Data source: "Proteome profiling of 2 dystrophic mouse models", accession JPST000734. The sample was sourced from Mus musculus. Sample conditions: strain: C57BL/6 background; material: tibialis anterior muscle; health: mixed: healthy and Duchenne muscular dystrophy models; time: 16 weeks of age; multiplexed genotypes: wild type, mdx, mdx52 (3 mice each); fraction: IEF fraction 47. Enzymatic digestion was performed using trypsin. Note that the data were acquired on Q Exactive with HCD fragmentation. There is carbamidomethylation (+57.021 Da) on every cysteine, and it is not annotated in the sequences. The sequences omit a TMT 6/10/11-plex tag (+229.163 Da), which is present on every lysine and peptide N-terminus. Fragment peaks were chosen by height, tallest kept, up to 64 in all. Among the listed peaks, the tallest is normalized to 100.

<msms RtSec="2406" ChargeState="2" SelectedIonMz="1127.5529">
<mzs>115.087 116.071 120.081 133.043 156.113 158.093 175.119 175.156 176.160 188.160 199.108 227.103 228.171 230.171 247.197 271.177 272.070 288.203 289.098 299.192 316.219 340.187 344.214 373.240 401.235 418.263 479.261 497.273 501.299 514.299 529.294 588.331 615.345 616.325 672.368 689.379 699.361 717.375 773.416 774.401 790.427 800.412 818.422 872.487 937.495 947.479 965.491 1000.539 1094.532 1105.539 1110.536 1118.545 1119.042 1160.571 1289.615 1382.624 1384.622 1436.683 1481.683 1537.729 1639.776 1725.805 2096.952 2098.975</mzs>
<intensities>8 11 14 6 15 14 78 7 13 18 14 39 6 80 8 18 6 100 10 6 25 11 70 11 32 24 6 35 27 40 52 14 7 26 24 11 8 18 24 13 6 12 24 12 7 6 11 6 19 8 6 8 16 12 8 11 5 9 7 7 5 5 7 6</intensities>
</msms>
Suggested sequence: NGQSTTFECQVTGTPEIR [near certain, 99%]
Elemental formula: C91[13C]4H153N26[15N]O34S
Calculated mass: 2253.0899 Da
Error: +0.6 ppm
Backbone bonds with an ion: 16 of 17
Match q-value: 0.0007
Residues the ladder does not order: P15-E16
Fragment assignments: Imm-F (120.081), Imm-C(cam) (133.043), y1-NH3 (158.093), y1 (175.119), TP internal (199.108), PE internal (227.103), tag ion (230.171), y2-NH3 (271.177), y2 (288.203), CQ internal (289.098), a1 (316.219), PEI internal (340.187), b1 (344.214), a2 (373.240), b2 (401.235), y4-NH3 (497.273), a3 (501.299), y4 (514.299), b3 (529.294), a4 (588.331), y5 (615.345), b4 (616.325), y6 (672.368), a5 (689.379), b5-H2O (699.361), b5 (717.375), y7 (773.416), a6 (790.427), b6-H2O (800.412), b6 (818.422), y8 (872.487), a7 (937.495), b7-H2O (947.479), b7 (965.491), y9 (1000.539), b8 (1094.532), precursor-H2O++ (1118.545), precursor-NH3++ (1119.042), y10 (1160.571), y11 (1289.615), b10 (1382.624), y12 (1436.683), b11 (1481.683), y13 (1537.729), y15 (1725.805)